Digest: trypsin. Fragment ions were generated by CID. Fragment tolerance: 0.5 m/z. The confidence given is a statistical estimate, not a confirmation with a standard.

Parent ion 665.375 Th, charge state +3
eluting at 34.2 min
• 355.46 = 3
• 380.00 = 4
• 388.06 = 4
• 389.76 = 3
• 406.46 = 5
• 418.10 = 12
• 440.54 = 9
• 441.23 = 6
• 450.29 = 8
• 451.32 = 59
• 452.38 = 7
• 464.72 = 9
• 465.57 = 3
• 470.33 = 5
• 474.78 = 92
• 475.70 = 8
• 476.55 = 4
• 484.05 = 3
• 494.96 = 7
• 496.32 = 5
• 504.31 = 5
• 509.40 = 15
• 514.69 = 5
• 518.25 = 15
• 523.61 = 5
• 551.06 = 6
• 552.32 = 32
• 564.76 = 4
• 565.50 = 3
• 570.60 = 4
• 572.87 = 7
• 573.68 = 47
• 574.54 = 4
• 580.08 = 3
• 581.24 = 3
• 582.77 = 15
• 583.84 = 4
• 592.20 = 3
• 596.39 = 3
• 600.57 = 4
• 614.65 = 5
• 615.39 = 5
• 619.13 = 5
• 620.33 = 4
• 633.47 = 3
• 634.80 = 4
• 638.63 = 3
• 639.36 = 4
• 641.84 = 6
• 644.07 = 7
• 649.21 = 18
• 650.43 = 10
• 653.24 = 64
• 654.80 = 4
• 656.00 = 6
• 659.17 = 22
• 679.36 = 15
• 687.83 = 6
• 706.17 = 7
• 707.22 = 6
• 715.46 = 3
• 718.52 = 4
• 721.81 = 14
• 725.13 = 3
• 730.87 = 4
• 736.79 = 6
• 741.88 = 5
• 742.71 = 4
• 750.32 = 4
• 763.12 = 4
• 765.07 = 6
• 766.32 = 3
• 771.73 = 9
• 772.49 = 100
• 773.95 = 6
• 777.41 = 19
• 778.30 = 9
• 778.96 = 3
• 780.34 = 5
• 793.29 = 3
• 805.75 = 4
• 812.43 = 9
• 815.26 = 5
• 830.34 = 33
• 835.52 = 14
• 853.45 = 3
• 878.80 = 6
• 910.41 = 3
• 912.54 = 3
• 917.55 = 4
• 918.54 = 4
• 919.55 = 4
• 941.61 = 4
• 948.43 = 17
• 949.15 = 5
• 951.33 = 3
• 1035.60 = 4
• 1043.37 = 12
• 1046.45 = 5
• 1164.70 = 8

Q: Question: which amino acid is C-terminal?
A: Lysine, K.

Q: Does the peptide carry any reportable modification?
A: Reportable modification: yes; an iTRAQ 8-plex tag on the N-terminus and an iTRAQ 8-plex tag on K13.

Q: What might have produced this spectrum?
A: {"(itraq8)-FGGIVGLSEYDTK(itraq8)": 0.99}

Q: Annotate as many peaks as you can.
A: b6²⁺ (418.10) | y1 (451.32) | b7²⁺ (474.78) | b2 or b8-H2O²⁺ (509.40) | b8²⁺ (518.25) | y2 (552.32) | b9-H2O²⁺ (573.68) | b9²⁺ (582.77) | y3-H2O or y9-H2O²⁺ (649.21) | b4 (679.36) | b11²⁺ (721.81) | y12²⁺ (771.73) | y4-H2O (812.43) | y4 (830.34) | b6 (835.52) | b7 (948.43) | b8 (1035.60) | y6 (1046.45) | b9 (1164.70)

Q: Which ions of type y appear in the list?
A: y1, y2, y4, y6 and y12.

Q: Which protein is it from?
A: Phosphatidylinositol transfer protein PDR17 (PDR17, P53844), residues 324 to 336.

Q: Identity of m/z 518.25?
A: The peak at m/z 518.25 is assigned to b8²⁺, which represents the first 8 residues (FGGIVGLS), charge 2+.